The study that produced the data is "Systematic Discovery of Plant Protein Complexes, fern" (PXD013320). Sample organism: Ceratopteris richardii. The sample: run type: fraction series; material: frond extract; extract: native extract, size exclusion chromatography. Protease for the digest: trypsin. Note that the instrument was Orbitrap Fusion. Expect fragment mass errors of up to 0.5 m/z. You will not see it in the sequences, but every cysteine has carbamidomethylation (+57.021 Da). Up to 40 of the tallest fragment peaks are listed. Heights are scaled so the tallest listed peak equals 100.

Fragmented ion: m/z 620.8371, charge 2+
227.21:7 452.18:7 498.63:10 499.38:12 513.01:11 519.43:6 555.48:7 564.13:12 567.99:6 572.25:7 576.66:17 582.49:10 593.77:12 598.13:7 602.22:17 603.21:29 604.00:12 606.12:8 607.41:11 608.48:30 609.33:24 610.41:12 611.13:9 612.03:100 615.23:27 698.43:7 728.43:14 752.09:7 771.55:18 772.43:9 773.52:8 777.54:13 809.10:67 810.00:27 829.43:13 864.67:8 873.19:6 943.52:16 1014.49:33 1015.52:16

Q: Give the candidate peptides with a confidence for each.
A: LLANTLYNYR - confident

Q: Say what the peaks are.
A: y_3 at 452.18 | y_4 at 615.23 | y_5 at 728.43 | y_6 at 829.43 | y_7 at 943.52 | y_8 at 1014.49 | b_2 at 227.21 | y_4-NH3 at 598.13 | y_9-H2O²⁺ at 555.48 | b_6-H2O at 608.48 | b_7-H2O at 771.55 | precursor-H2O²⁺ at 612.03 | y_8 M+1 at 1015.52

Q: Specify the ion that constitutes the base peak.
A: The peak at m/z 612.03 belongs to precursor-H2O²⁺, i.e. the whole peptide after loss of water.

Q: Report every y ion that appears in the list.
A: y3, y4, y5, y6, y7 and y8.

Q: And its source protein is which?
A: Proteasome subunit beta (KP509_28G031800, A0A8T2RAY0), residues 142 to 151.

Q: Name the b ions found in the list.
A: b2.